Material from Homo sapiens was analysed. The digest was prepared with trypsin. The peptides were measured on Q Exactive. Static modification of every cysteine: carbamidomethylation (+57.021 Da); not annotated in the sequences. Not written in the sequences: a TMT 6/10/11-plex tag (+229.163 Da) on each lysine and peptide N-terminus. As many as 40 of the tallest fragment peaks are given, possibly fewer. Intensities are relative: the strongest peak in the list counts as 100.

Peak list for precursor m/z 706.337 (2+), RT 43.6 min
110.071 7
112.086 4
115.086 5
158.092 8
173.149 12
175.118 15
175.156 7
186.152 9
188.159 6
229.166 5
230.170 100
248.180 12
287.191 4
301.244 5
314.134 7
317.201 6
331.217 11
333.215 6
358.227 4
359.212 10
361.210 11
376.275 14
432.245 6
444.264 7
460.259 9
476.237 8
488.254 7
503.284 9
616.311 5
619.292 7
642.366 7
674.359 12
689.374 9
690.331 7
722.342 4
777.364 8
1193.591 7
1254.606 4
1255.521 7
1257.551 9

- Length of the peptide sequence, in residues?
  11 residues.

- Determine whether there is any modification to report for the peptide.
  Reportable modification: yes; deamidation on Q1.

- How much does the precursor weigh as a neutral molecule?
  First m/z − 1.00728, then × 2: 1410.659 Da.

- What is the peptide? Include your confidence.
  Q[Deamidated]EMASASSSQR (98%)

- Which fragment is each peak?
  112.09 [Imm-R-NH3] | 158.09 [y1-NH3] | 175.12 [y1] | 230.17 [intact tag] | 331.22 [a1] | 359.21 [b1] | 460.26 [a2] | 488.25 [b2] | 619.29 [b3] | 690.33 [b4] | 722.34 [y7] | 777.36 [b5]